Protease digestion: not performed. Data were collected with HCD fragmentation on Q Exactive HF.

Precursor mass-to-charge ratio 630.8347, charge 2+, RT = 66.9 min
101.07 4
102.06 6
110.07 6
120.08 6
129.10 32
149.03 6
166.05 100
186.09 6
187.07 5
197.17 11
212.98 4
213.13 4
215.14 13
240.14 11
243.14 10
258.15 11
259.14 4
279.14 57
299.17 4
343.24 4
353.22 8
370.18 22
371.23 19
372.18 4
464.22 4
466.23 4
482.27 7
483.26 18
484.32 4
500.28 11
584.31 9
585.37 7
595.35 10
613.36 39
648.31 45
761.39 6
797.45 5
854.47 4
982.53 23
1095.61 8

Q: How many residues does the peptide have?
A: Peptide length = 11 residues.

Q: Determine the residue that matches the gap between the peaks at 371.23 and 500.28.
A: The difference is 129.05, which corresponds to glutamate (E), residue mass 129.04.

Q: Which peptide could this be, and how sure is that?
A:
1. KEIELPSGQLM(ox) | 0.99

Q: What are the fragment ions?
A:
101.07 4 imm(Q)
102.06 6 imm(E)
110.07 6 unassigned
120.08 6 unassigned
129.10 32 unassigned
149.03 6 unassigned
166.05 100 y1+
186.09 6 int GQ
187.07 5 unassigned
197.17 11 unassigned
212.98 4 unassigned
213.13 4 unassigned
215.14 13 y2-CH4SO+
240.14 11 b2-H2O+
243.14 10 int EI
258.15 11 b2+
259.14 4 unassigned
279.14 57 y2+
299.17 4 int GQL
343.24 4 a3+
353.22 8 b3-H2O+
370.18 22 int PSGQ
371.23 19 b3+
372.18 4 int EIE
464.22 4 y4+
466.23 4 unassigned
482.27 7 b4-H2O+
483.26 18 int PSGQL
484.32 4 unassigned
500.28 11 b4+
584.31 9 y6-CH4SO+
585.37 7 a5+
595.35 10 b5-H2O+
613.36 39 b5+
648.31 45 y6+
761.39 6 y7+
797.45 5 b7+
854.47 4 b8+
982.53 23 b9+
1095.61 8 b10+

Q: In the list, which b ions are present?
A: b2, b3, b4, b5, b7, b8, b9 and b10.

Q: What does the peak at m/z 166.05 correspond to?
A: It is y1+ at m/z 166.05: the last residue (M), charge 1+.

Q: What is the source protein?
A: RNA cytidine acetyltransferase (NAT10, Q9H0A0), residues 882 to 892.

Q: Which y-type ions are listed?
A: y1, y2, y4, y6 and y7.